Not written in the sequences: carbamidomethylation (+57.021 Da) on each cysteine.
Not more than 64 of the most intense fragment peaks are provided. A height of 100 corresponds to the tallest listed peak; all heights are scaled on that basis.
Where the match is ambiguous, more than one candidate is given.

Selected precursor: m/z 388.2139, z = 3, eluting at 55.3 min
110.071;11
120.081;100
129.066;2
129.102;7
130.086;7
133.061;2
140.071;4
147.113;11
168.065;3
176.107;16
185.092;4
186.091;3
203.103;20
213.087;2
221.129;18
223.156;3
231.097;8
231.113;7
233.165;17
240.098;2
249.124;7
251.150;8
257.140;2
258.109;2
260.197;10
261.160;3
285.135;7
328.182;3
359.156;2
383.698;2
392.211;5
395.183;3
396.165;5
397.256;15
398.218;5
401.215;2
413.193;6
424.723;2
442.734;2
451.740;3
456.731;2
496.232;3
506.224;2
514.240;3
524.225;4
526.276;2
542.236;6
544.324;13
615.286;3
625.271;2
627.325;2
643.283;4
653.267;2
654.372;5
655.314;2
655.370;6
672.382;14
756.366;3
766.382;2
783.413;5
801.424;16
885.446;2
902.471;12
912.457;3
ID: IFTEQFHLK (near certain)
Mods: none; Elemental formula: C56H83N13O14; Matched intensity: 81%; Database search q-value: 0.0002
Labelled peaks: 147.113 (y1), 260.197 (y2), 397.256 (y3), 544.324 (y4), 672.382 (y5), 801.424 (y6), 401.215 (y6^2), 902.471 (y7), 451.740 (y7^2), 261.160 (b2), 766.382 (b6), 129.102 (y1-H2O), 130.086 (y1-NH3), 328.182 (y5-NH3^2), 783.413 (y6-H2O), 392.211 (y6-H2O^2), 885.446 (y7-NH3), 442.734 (y7-H2O^2), 233.165 (a2), 203.103 (internal TE-CO), 213.087 (internal TE-H2O), 221.129 (internal FT-CO), 223.156 (internal HL-CO), 231.097 (internal TE), 231.113 (internal FT-H2O), 240.098 (internal EQ-H2O), 249.124 (internal FT), 251.150 (internal HL), 257.140 (internal FH-CO), 258.109 (internal EQ), 285.135 (internal FH), 359.156 (internal TEQ), 398.218 (internal FHL), 413.193 (internal QFH), 506.224 (internal FTEQ), 526.276 (internal QFHL), 542.236 (internal EQFH), 110.071 (Imm-H), 120.081 (Imm-F)

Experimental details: Protease used: trypsin. Which instrument and fragmentation? Orbitrap Exploris 480 and HCD.